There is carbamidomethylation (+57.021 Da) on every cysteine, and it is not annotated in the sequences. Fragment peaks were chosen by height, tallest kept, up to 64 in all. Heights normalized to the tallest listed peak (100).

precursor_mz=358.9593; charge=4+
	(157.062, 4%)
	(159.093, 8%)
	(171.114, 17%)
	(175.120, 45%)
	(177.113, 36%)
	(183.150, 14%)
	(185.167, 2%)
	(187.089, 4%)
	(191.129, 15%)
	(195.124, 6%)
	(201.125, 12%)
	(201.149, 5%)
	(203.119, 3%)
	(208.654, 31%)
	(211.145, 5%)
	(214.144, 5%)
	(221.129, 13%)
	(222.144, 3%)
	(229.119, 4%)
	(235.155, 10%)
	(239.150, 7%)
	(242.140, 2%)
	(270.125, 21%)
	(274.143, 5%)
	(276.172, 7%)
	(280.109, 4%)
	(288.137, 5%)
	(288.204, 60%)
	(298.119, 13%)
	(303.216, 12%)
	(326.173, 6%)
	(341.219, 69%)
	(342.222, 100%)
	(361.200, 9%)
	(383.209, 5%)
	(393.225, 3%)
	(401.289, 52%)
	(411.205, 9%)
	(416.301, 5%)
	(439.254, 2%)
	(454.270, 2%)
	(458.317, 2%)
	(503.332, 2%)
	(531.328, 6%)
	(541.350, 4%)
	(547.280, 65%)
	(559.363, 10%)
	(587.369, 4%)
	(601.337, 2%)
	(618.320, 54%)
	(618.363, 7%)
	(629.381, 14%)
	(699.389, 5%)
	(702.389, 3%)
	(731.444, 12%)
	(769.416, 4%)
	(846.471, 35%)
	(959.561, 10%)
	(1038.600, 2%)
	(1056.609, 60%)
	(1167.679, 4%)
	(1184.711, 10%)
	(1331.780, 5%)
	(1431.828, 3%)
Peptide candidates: {"TFKPIDLSDLKR": "99%"}
Mass error: -0.3 ppm
Intensity explained: 28%
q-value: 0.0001
Source protein: Mapk-regulated corepressor-interacting protein 1 (MCRIP1, C9JLW8)
Location: 77-88
Organism: Homo sapiens
Order not fixed by the main ion series: none
Marked peaks: 1056.609 y9, 175.120 y1, 846.471 y7, 208.654 y3^2, 221.129 a2, 731.444 y6, 303.216 y2, 959.561 y8, 1184.711 y10, 618.363 y5, 326.173 internal PID, 531.328 y4, 1331.780 y11, 416.301 y3, 1167.679 y10-NH3, 702.389 b6, 1038.600 y9-H2O, 601.337 y5-NH3, 454.270 internal KPID

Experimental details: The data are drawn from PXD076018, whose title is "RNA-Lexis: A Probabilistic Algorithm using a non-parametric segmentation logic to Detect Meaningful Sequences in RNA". Source species: Homo sapiens. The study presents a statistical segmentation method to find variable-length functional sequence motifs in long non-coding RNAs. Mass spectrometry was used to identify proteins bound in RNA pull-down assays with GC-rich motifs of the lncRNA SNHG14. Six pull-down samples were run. The proteins had been digested by trypsin. Measurements were performed with Orbitrap Exploris 480 as the instrument. Where isotope peaks gave a fragment's charge, it was converted to its singly charged m/z.